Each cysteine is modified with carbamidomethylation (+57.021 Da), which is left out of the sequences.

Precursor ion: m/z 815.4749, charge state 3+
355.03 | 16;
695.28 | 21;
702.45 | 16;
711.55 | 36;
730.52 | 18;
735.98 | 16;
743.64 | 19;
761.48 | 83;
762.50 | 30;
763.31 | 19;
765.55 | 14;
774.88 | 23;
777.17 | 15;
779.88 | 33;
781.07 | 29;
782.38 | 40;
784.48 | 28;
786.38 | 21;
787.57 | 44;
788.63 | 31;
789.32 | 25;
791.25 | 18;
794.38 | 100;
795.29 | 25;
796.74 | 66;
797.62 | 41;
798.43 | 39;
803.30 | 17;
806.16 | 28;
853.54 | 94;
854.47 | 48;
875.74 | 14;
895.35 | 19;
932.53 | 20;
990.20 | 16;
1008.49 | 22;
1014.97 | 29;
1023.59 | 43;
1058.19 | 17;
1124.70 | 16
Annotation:
| m/z | ion |
|---|---|
| 695.28 | b6 |
| 702.45 | b13-H2O++ or y14-H2O++ |
| 711.55 | y14++ or b13++ |
| 743.64 | y21+++ |
| 787.57 | b15-H2O++ |
| 796.74 | b15++ |
| 853.54 | y8 |
| 854.47 | y8 isotope |
| 875.74 | y17++ |
| 895.35 | b8 |
| 932.53 | y18++ |
| 1023.59 | y10 or b9 |
| 1058.19 | y20++ |
| 1124.70 | y11 |
Likeliest peptide: SELHDLLSKPSLTGIPLLVIGNK
Conf.: highly likely, 90%
Next best: none close
Monoisotopic mass: 2443.4050 Da
Error: -0.9 ppm
Measured neutral mass: 2443.403 Da

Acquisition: Digestion of the proteins employed trypsin. Note that fragmentation was by CID. Expect fragment mass errors of up to 0.5 m/z.